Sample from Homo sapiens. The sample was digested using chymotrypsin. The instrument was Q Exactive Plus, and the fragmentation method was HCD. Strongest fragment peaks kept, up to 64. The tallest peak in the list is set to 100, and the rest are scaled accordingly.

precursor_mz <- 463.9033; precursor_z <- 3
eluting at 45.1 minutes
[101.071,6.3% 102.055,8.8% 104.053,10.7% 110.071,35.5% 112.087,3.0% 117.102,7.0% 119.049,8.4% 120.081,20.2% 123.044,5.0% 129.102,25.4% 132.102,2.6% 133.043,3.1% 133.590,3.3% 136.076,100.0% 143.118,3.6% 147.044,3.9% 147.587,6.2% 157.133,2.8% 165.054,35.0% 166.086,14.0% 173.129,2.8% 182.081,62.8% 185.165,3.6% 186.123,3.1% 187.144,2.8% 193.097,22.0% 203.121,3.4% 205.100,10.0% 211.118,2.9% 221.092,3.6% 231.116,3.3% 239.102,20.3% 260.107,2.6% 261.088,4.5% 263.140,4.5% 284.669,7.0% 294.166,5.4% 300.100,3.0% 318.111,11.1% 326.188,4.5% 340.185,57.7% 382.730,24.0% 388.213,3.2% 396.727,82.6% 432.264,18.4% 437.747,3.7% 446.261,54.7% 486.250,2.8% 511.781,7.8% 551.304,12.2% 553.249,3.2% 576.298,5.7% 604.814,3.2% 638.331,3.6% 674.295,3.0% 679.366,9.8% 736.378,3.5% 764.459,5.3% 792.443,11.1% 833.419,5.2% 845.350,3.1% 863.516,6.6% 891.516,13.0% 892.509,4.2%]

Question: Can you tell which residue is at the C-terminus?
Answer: Tyrosine, symbol Y.

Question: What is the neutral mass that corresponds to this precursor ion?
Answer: M = (m/z − 1.00728) × 3 = 1388.688 Da.

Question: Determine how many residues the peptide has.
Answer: 12 residues.

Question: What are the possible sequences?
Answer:
1) VSRAHQLVMEGY, probability 99%

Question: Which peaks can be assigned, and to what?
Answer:
y1 +Y 182.081
y2 +G 239.102
b5 551.304
b6 +Q 679.366
b6²⁺ 340.185
b7 +L 792.443
b7²⁺ 396.727
b8 +V 891.516
b8²⁺ 446.261
b9²⁺ +M 511.781
b10²⁺ +E 576.298
b11²⁺ +G 604.814
y2-H2O 221.092
b7-NH3²⁺ 388.213
b8-NH3²⁺ 437.747
a8 863.516
int(VM-CO) 203.121
int(VM) 231.116
int(ME) 261.088
int(MEG-H2O) 300.100
int(MEG) 318.111
Imm-Q 101.071
Imm-E 102.055
Imm-M 104.053
Imm-H 110.071
Imm-R-NH3 112.087
Imm-Y 136.076

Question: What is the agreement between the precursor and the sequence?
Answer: Calculated m/z: 463.9030; error: +0.7 ppm.

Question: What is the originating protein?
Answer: Serine/threonine-protein phosphatase 2A catalytic subunit alpha isoform (PPP2CA, P67775), residues 237 to 248 (shared; other genes: 1).